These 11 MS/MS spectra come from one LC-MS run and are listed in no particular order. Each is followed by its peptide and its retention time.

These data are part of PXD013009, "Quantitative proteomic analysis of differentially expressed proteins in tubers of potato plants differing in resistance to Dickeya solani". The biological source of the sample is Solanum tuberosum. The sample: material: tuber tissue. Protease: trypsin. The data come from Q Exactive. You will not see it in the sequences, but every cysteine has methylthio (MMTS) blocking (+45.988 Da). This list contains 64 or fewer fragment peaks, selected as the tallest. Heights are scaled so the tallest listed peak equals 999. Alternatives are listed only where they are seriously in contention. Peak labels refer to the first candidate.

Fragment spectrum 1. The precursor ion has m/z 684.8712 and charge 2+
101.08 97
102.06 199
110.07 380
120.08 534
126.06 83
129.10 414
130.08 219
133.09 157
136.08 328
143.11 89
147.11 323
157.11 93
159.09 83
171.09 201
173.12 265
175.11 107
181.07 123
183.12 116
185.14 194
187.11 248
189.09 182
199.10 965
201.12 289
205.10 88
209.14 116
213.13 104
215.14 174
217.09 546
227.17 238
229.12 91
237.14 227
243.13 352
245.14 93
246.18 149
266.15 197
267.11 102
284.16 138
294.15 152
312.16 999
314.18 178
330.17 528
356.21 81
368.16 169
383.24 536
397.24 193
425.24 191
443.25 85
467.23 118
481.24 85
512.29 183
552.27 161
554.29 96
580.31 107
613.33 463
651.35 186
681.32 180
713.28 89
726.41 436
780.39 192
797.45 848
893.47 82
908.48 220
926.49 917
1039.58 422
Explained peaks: 246.18 is y2 +VK | 383.24 is y3 +H | 512.29 is y4 +E | 613.33 is y5 +T | 726.41 is y6 +L | 797.45 is y7 +A | 926.49 is y8 +E | 1039.58 is y9 +L | 330.17 is b3 +ESL | 443.25 is b4 +L | 908.48 is y8-18 | 312.16 is b3-18 | 425.24 is b4-18 | 554.29 is b5-18 | 102.06 is a1 | 189.09 is a2 | 209.14 is int(HV-28) | 215.14 is int(LT) | 237.14 is int(HV) | 243.13 is int(LE) | 267.11 is int(EH) | 368.16 is int(TEH) | 467.23 is int(TEHV) | 481.24 is int(LTEH) | 110.07 is immonium H
Matches: {"ESLLEALTEHVK": "near certain, 99%"}
RT (min): 107.1

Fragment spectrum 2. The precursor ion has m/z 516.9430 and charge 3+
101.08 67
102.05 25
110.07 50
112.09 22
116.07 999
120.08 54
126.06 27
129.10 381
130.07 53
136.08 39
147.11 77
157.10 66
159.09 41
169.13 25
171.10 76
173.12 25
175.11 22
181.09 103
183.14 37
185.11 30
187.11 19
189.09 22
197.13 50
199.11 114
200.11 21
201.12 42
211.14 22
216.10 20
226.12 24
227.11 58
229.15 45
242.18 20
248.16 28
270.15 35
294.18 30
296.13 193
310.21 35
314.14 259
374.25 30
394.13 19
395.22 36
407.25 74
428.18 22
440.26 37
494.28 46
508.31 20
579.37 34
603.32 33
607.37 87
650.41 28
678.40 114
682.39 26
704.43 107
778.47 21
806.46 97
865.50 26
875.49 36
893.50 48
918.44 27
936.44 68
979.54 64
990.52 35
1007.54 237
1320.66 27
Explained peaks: 116.07 is y1 +P | 407.25 is b3 +RIH | 494.28 is b4 +S | 607.37 is b5 +L | 678.40 is b6 +A | 806.46 is b7 +Q | 893.50 is b8 +S | 1007.54 is b9 +N | 603.32 is b11^2+ +PT | 1320.66 is b12 +D | 395.22 is b7-17^2+ | 875.49 is b8-18 | 990.52 is b9-17 | 579.37 is a5 | 650.41 is a6 | 778.47 is a7 | 865.50 is a8 | 979.54 is a9 | 199.11 is int(PT) | 296.13 is int(PTD-18) | 314.14 is int(PTD) | 428.18 is int(NPTD) | 110.07 is immonium H | 112.09 is immonium R-17
Matches: {"RIHSLAQSNPTDIP": "near certain, 99%"}
RT (min): 49.0

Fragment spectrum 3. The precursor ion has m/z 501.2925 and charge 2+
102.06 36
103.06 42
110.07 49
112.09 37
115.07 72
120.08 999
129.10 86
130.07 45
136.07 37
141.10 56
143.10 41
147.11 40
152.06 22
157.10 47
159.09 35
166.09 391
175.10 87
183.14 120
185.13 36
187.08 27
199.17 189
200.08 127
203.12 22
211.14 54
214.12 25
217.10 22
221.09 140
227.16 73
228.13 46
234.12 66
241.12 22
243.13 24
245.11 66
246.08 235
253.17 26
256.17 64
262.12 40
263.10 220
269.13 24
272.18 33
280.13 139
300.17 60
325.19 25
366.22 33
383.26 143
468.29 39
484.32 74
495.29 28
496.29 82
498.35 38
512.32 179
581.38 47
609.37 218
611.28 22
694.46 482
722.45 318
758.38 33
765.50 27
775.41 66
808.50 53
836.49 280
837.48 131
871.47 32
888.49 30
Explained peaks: 166.09 is y1 +F | 280.13 is y2 +N | 775.41 is y6 | 888.49 is y7 +L | 512.32 is b4 | 609.37 is b5 +P | 722.45 is b6 +I | 836.49 is b7 +N | 262.12 is y2-18 | 263.10 is y2-17 | 758.38 is y6-17 | 871.47 is y7-17 | 495.29 is b4-17 | 484.32 is a4 | 581.38 is a5 | 694.46 is a6 | 808.50 is a7 | 211.14 is int(PI) | 325.19 is int(PIN) | 496.29 is int(LREP) | 102.06 is immonium E | 112.09 is immonium R-17 | 120.08 is immonium F
Matches: {"LLREPINF": "near certain, 99%"}
RT (min): 80.1

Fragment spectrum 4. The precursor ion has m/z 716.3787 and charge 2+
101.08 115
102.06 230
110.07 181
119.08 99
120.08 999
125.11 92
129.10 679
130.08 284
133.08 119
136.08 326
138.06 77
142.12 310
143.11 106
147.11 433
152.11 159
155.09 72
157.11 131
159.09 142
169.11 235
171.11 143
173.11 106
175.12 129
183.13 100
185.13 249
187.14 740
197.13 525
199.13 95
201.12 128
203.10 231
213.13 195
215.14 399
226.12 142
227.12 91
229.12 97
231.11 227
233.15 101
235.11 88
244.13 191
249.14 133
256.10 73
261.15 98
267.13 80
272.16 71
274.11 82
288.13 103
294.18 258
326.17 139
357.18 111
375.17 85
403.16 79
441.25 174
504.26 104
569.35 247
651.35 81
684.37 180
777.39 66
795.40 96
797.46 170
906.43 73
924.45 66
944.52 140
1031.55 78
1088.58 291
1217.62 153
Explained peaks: 147.11 is y1 +K | 294.18 is y2 +F | 441.25 is y3 +F | 569.35 is y4 +K | 684.37 is y5 +D | 797.46 is y6 +L | 944.52 is y7 +F | 1031.55 is y8 +S | 1088.58 is y9 +G | 1217.62 is y10 +E | 215.14 is b2 +LT | 129.10 is y1-18 | 197.13 is b2-18 | 326.17 is b3-18 | 102.06 is immonium E | 120.08 is immonium F
Matches: {"LTEGSFLDKFFK": "near certain, 99%"}
RT (min): 107.0

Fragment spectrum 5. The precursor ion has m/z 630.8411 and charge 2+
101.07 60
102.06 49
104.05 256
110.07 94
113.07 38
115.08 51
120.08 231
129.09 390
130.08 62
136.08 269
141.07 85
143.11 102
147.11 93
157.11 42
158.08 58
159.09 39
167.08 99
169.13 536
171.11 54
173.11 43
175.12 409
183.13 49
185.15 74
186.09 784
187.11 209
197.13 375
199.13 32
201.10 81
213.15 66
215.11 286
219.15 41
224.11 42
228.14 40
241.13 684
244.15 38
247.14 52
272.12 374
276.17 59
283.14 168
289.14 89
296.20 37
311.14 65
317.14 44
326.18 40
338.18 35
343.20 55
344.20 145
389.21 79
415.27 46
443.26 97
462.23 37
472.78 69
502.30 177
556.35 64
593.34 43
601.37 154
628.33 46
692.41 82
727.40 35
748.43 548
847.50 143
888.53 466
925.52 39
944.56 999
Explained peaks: 175.12 is y1 +R | 389.21 is y3 +VD | 502.30 is y4 +L | 601.37 is y5 +V | 748.43 is y6 +F | 847.50 is y7 +V | 944.56 is y8 +P | 472.78 is y8^2+ | 186.09 is b3 +AGG | 157.11 is y1-18 | 344.20 is int(PVF) | 443.26 is int(PVFV) | 556.35 is int(PVFVL) | 104.05 is immonium M | 120.08 is immonium F
Matches: {"AGGMPVFVLVDR": "near certain, 99%"}
RT (min): 104.4

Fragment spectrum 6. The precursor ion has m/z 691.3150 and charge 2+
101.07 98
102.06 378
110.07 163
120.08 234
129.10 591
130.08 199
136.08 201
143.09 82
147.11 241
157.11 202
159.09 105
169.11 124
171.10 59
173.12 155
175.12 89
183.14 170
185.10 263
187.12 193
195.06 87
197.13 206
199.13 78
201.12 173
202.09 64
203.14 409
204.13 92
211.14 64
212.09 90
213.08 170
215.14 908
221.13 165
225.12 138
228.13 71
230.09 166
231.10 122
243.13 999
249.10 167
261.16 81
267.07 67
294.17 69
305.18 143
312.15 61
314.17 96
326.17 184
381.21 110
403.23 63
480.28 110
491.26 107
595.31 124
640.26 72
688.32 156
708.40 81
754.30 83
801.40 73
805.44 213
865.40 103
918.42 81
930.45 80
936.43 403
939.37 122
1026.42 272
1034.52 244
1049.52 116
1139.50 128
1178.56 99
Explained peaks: 204.13 is y2 +GK | 305.18 is y3 +T | 491.26 is y4 +W | 640.26 is y5 +C | 754.30 is y6 +N | 939.37 is y8 +GQ | 1026.42 is y9 +S | 1139.50 is y10 +I | 243.13 is b2 +IE | 225.12 is b2-18 | 215.14 is a2 | 102.06 is immonium E | 159.09 is immonium W
Matches: {"IEISGQNCWTGK": "near certain, 99%"}
RT (min): 75.0

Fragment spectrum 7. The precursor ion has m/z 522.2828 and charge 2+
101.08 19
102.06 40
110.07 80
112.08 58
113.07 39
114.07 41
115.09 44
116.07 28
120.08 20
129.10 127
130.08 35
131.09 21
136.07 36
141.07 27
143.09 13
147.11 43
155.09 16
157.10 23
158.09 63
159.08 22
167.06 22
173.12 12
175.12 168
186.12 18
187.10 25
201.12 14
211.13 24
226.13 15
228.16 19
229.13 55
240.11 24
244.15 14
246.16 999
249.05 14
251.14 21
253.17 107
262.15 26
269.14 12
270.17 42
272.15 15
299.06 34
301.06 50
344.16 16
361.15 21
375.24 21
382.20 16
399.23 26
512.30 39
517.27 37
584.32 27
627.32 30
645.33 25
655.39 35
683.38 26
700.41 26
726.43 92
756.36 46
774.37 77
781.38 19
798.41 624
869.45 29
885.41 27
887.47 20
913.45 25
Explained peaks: 175.12 is y1 +R | 246.16 is y2 +A | 517.27 is y5 +GVD | 645.33 is y6 +Q | 774.37 is y7 +E | 399.23 is b3 +LRE | 584.32 is b5 +QG | 683.38 is b6 +V | 798.41 is b7 +D | 869.45 is b8 +A | 158.09 is y1-17 | 229.13 is y2-17 | 344.16 is y3-17 | 627.32 is y6-18 | 756.36 is y7-18 | 913.45 is y8-17 | 253.17 is b2-17 | 781.38 is b7-17 | 655.39 is a6 | 102.06 is immonium E
Matches: {"LREQGVDAR": "near certain, 99%"}
RT (min): 21.7

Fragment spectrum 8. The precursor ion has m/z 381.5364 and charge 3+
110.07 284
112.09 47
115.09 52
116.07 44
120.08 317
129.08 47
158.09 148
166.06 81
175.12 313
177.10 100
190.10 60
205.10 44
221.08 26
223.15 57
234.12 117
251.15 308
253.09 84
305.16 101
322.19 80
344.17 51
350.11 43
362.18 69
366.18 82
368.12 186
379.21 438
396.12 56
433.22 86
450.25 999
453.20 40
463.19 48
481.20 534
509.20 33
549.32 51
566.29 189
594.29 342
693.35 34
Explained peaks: 175.12 is y1 +R | 322.19 is y2 +F | 379.21 is y3 +G | 450.25 is y4 +A | 251.15 is b2 +LH | 366.18 is b3 +D | 481.20 is b4 +D | 594.29 is b5 +L | 693.35 is b6 +V | 158.09 is y1-17 | 305.16 is y2-17 | 362.18 is y3-17 | 433.22 is y4-17 | 463.19 is b4-18 | 566.29 is a5 | 177.10 is int(GF-28) | 205.10 is int(GF) | 253.09 is int(HD) | 368.12 is int(HDD) | 110.07 is immonium H | 112.09 is immonium R-17 | 120.08 is immonium F
Matches: {"LHDDLVAGFR": "near certain, 99%"}
RT (min): 59.8

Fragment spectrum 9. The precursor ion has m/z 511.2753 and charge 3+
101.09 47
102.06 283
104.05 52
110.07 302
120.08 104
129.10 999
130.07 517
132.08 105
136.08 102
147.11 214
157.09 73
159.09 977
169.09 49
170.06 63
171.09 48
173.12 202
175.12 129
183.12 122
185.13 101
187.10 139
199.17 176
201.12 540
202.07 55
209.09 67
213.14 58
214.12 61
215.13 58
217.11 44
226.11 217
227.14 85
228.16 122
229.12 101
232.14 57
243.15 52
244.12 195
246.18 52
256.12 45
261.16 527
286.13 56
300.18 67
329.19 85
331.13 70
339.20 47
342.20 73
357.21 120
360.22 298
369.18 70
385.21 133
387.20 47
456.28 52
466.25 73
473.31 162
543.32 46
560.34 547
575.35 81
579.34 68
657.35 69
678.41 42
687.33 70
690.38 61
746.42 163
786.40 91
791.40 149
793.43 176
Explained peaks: 147.11 is y1 +K | 261.16 is y2 +N | 360.22 is y3 +V | 473.31 is y4 +L | 560.34 is y5 +S | 746.42 is y6 +W | 357.21 is b3 +VKE | 456.28 is b4 +V | 543.32 is b5 +S | 657.35 is b6 +N | 786.40 is b7 +E | 129.10 is y1-18 | 339.20 is b3-18 | 387.20 is int(WSL) | 102.06 is immonium E | 159.09 is immonium W
Matches: {"VKEVSNEWSLVNK": "near certain, 99%"}
RT (min): 54.7

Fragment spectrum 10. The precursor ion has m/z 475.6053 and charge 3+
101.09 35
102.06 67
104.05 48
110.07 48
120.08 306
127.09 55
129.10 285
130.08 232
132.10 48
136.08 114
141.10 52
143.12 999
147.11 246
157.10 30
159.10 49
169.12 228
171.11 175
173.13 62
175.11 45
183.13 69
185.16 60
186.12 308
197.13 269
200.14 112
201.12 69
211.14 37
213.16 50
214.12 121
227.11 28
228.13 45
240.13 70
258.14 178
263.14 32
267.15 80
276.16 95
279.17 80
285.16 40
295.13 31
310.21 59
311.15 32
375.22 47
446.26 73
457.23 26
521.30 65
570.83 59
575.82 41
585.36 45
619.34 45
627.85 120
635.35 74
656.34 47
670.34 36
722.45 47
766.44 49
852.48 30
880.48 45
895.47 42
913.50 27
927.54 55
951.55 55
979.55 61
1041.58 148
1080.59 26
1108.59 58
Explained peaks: 147.11 is y1 +K | 276.16 is y2 +E | 375.22 is y3 +V | 585.36 is y5 +PI | 927.54 is y7 +WR | 1041.58 is y8 +N | 521.30 is y8^2+ | 570.83 is y9^2+ +V | 627.85 is y10^2+ +N | 171.11 is b2 +GL | 285.16 is b3 +N | 258.14 is y2-18 | 619.34 is y10-17^2+ | 267.15 is b3-18 | 143.12 is a2 | 102.06 is immonium E
Matches: {"GLNVNWRPIVEK": "near certain, 99%"}
RT (min): 75.4

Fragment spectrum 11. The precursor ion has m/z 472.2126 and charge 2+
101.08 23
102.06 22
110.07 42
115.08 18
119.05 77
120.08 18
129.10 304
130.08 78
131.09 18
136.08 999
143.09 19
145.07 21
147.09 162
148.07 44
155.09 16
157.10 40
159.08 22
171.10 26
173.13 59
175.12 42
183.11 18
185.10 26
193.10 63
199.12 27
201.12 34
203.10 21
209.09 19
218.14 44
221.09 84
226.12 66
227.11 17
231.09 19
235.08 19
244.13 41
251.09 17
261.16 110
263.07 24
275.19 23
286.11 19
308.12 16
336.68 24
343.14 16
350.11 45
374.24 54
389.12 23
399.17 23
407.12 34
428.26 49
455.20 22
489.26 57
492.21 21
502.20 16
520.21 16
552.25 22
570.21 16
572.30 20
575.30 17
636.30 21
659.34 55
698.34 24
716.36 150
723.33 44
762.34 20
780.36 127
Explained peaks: 261.16 is y2 +NK | 374.24 is y3 +L | 489.26 is y4 +D | 636.30 is y5 +M(+15.99) | 723.33 is y6 +S | 780.36 is y7 +G | 221.09 is b2 +YG | 308.12 is b3 +S | 129.10 is y1-18 | 244.13 is y2-17 | 572.30 is y5-64 | 659.34 is y6-64 | 716.36 is y7-64 | 762.34 is y7-18 | 193.10 is a2 | 235.08 is int(SM(+15.99)) | 263.07 is int(M(+15.99)D) | 407.12 is int(GSM(+15.99)D) | 136.08 is immonium Y
Matches: {"YGSM(+15.99)DLNK": "near certain, 99%"}
RT (min): 23.4